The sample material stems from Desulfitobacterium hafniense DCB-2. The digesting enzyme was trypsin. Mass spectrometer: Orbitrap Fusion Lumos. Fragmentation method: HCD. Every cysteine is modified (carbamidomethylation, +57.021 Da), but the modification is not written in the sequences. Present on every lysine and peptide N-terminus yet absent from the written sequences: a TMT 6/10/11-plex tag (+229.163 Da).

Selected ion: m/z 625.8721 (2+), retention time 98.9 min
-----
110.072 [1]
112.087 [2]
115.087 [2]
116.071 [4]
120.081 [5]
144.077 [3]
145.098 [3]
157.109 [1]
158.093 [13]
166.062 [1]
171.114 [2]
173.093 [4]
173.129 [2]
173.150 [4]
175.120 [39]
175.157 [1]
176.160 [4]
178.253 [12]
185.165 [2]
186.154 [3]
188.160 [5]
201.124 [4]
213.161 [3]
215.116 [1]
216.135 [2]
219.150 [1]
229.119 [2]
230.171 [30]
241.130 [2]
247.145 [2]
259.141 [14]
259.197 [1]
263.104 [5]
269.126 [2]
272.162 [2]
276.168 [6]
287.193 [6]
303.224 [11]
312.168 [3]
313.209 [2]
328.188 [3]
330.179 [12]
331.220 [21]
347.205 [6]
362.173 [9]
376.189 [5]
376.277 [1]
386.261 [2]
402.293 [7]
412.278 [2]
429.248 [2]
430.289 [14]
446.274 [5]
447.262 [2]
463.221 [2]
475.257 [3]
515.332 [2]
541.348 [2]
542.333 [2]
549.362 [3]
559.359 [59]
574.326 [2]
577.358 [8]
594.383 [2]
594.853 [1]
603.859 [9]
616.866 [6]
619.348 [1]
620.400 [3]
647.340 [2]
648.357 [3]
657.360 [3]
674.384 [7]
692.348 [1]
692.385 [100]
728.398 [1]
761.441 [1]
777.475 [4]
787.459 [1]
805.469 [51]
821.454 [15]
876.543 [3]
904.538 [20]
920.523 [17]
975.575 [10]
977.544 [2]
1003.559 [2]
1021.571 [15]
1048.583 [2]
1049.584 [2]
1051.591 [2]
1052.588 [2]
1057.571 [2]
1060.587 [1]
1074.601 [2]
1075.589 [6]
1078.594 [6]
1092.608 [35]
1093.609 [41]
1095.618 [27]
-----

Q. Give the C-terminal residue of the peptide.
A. Arginine (R)

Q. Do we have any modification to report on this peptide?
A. The answer is no.

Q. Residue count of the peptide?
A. 9 amino acid residues.

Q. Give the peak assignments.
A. 175.120 is y1 +R | 276.168 is y2 +T | 347.205 is y3 +A | 446.274 is y4 +V | 559.359 is y5 +L | 674.384 is y6 +D | 821.454 is y7 +F | 920.523 is y8 +V | 331.220 is b1 +T | 430.289 is b2 +V | 577.358 is b3 +F | 692.385 is b4 +D | 805.469 is b5 +L | 904.538 is b6 +V | 975.575 is b7 +A | 157.109 is y1-H2O | 158.093 is y1-NH3 | 259.141 is y2-NH3 | 330.179 is y3-NH3 | 429.248 is y4-NH3 | 541.348 is y5-H2O | 542.333 is y5-NH3 | 657.360 is y6-NH3 | 412.278 is b2-H2O | 787.459 is b5-H2O | 303.224 is a1 | 402.293 is a2 | 549.362 is a3 | 777.475 is a5 | 876.543 is a6 | 616.866 is precursor-H2O²⁺ | 145.098 is internal AT-CO | 171.114 is internal VA | 173.093 is internal AT | 185.165 is internal LV-CO | 201.124 is internal DL-CO | 213.161 is internal LV | 219.150 is internal VF-CO | 229.119 is internal DL | 247.145 is internal VF | 263.104 is internal FD | 272.162 is internal VAT | 328.188 is internal DLV | 362.173 is internal VFD | 376.189 is internal FDL | 475.257 is internal VFDL | 112.087 is Imm-R-NH3 | 120.081 is Imm-F | 230.171 is tag ion

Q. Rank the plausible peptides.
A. TVFDLVATR
How sure: 99%

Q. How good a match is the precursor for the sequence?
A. Calculated m/z: 625.8689; error: +5.0 ppm.

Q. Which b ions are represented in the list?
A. b1, b2, b3, b4, b5, b6 and b7.

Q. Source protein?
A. Molybdopterin molybdenumtransferase (Dhaf_2761, B8FWH4), residues 296 to 304.